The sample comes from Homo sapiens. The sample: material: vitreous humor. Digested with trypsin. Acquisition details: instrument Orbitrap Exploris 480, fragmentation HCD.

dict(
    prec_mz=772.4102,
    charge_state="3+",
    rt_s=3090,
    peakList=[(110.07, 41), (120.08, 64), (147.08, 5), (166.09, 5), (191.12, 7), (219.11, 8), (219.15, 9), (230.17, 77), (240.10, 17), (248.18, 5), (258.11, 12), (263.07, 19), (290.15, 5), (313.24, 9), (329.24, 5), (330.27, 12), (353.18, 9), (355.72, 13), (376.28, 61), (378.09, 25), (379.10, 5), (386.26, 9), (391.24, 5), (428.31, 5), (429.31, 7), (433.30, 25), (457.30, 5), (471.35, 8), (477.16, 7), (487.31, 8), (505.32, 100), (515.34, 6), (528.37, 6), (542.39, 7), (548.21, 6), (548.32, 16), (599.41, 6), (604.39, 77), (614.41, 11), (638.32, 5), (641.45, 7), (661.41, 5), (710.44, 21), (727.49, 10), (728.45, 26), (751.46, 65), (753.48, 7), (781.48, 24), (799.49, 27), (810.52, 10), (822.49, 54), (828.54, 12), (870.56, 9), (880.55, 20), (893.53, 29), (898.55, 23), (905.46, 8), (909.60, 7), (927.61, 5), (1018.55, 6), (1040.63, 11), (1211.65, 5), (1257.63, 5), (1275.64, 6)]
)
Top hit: EQLK[TMT6plex]AVM[Oxidation]DDFAAFVEK[TMT6plex]
Confidence in the match: 0.90
PTMs: a TMT 6/10/11-plex tag on K4, oxidation on M7 and a TMT 6/10/11-plex tag on K16 | Error: -8.5 ppm | Protein: Albumin (ALB, P02768) | Protein's organism: Homo sapiens | Observed mass: 2314.209 Da | Order not shown by the fragments: E1-Q2, L3-K4, M7-D9
Fragment ions:
120.08,imm(F)
191.12,internal-FA-CO
219.11,internal-FA
230.17,intact tag
240.10,b(2)-H2O
258.11,b(2)
263.07,internal-M[Oxidation]D
290.15,internal-FAA
353.18,b(3)-H2O
355.72,b(4)-H2O++
376.28,y(1)
378.09,internal-M[Oxidation]DD
391.24,b(5)-H2O++
471.35,internal-LK[TMT6plex]
477.16,internal-VM[Oxidation]DD
487.31,y(2)-H2O
505.32,y(2)
528.37,internal-K[TMT6plex]AV
599.41,internal-QLK[TMT6plex]
604.39,y(3)
638.32,b(9)++
641.45,internal-LK[TMT6plex]AV
710.44,b(4)-H2O
728.45,b(4)
751.46,y(4)
781.48,b(5)-H2O
799.49,b(5)
822.49,y(5)
870.56,a(6)
880.55,b(6)-H2O
893.53,y(6)
898.55,b(6)
1211.65,b(9)-CH4SO
1257.63,b(9)-H2O
1275.64,b(9)